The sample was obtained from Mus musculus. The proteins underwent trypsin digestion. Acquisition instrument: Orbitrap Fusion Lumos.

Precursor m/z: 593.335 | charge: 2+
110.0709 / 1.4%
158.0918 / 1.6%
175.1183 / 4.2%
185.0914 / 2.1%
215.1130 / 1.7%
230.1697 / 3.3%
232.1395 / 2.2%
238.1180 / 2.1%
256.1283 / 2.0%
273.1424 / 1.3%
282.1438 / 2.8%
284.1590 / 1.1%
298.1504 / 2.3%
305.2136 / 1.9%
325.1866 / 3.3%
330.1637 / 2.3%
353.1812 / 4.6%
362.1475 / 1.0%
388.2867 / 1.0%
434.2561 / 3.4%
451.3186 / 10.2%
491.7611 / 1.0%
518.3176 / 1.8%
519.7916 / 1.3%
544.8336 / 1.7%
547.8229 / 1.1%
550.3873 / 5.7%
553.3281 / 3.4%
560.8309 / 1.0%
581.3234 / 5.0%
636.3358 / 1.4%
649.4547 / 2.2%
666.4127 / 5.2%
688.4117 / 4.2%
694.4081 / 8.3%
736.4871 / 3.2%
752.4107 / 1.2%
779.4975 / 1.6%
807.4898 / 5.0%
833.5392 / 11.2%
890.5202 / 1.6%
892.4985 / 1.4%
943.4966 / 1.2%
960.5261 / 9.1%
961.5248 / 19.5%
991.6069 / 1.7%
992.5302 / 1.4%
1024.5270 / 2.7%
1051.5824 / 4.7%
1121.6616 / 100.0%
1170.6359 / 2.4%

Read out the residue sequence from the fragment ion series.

The neutral mass calculated from the precursor m/z 593.335 and charge 2+ is 1184.655 Da.

y ions read from the C-terminal end; the starting point is water plus a proton (19.018):
y1 175.1183: +156.1005 = R
y2 232.1395: +57.0212 = G
y? 752.4107: +520.2712 = residues not identified by this step
Remainder from the last y ion to MH+: 433.25 = E with the terminal +304.21

b ions, from the N-terminus, starting at a proton (1.007):
b1 434.2561: +433.2488 = E with the terminal +304.21
b2 581.3234: +147.0673 = F
b3 694.4081: +113.0847 = L/I
b4 807.4898: +113.0817 = L/I
Interval from the last b ion to the full peptide (MH+ less H2O): 360.16 = residues not identified by this step

Joining the ladders at b 807.4898 and y 232.1395: 147.04 = M(+15.99)

Matched to [TMTpro]-EFILM[Oxidation]GR, 1184.655 Da calc. The ladders do not distinguish L from I.

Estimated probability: 0.99
Fragment ions:
| m/z | ion |
|---|---|
| 158.09 | y(1)-NH3 |
| 175.12 | y(1) |
| 215.11 | y(2)-NH3 |
| 232.14 | y(2) |
| 238.12 | y(4)-NH3²⁺ |
| 305.21 | cleaved tag |
| 362.15 | y(3)-NH3 |
| 434.26 | b(1) |
| 553.33 | a(2) |
| 581.32 | b(2) |
| 666.41 | a(3) |
| 688.41 | y(6)-CH4SO |
| 694.41 | b(3) |
| 752.41 | y(6) |
| 779.50 | a(4) |
| 807.49 | b(4) |